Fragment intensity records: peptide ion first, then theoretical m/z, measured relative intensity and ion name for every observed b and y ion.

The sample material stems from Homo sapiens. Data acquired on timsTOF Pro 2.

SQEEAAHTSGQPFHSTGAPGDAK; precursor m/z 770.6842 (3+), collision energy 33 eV
(558.288;561) y(6)
(592.788;1000) y(12)++
(615.310;819) y(7)
(1126.476;198) b(11)
(1184.569;483) y(12)

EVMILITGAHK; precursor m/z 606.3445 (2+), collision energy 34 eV
(229.118;411) b(2)
(284.172;249) y(2)
(355.209;47) y(3)
(360.159;419) b(3)
(412.230;257) y(4)
(473.243;553) b(4)
(513.278;628) y(5)
(586.327;518) b(5)
(626.362;767) y(6)
(739.446;1000) y(7)
(800.459;490) b(7)
(852.530;498) y(8)
(983.571;451) y(9)

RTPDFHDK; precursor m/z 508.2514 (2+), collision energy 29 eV
(262.140;586) y(2)
(399.199;604) y(3)
(470.236;770) b(4)
(546.267;1000) y(4)
(617.304;845) b(5)
(754.363;626) b(6)
(758.347;333) y(6)
(859.394;558) y(7)
(869.390;351) b(7)

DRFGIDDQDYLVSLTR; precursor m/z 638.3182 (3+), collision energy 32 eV
(272.135;469) b(2)
(389.251;1000) y(3)
(419.204;447) b(3)
(476.225;391) b(4)
(476.283;827) y(4)
(531.728;410) b(9)++
(575.351;922) y(5)
(589.309;480) b(5)
(688.435;528) y(6)
(704.336;317) b(6)
(819.363;354) b(7)
(851.499;398) y(7)
(947.422;277) b(8)
(966.525;89) y(8)
(1062.449;251) b(9)
(1225.512;188) b(10)

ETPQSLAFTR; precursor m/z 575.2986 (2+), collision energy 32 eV
(423.235;807) y(3)
(494.272;579) y(4)
(607.356;597) y(5)
(694.388;965) y(6)
(822.447;877) y(7)
(919.500;1000) y(8)

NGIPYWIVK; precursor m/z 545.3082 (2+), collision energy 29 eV
(285.156;248) b(3)
(545.345;222) y(4)
(708.408;212) y(5)
(731.351;138) b(6)
(805.461;1000) y(6)
(918.545;159) y(7)
(975.566;339) y(8)

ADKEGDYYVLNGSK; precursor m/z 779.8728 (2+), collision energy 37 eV
(291.166;1000) y(3)
(405.209;58) y(4)
(444.209;320) b(4)
(518.293;518) y(5)
(779.321;826) b(7)
(780.425;674) y(7)
(943.488;494) y(8)
(1154.536;128) b(10)
(1268.579;518) b(11)
(1412.633;64) b(13)

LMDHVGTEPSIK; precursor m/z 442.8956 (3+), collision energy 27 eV
(347.229;668) y(3)
(444.282;543) y(4)
(484.264;1000) y(9)++
(497.218;423) b(4)
(541.777;812) y(10)++
(607.298;668) y(11)++
(653.308;469) b(6)
(674.372;337) y(6)
(731.393;394) y(7)
(754.355;377) b(7)
(830.462;548) y(8)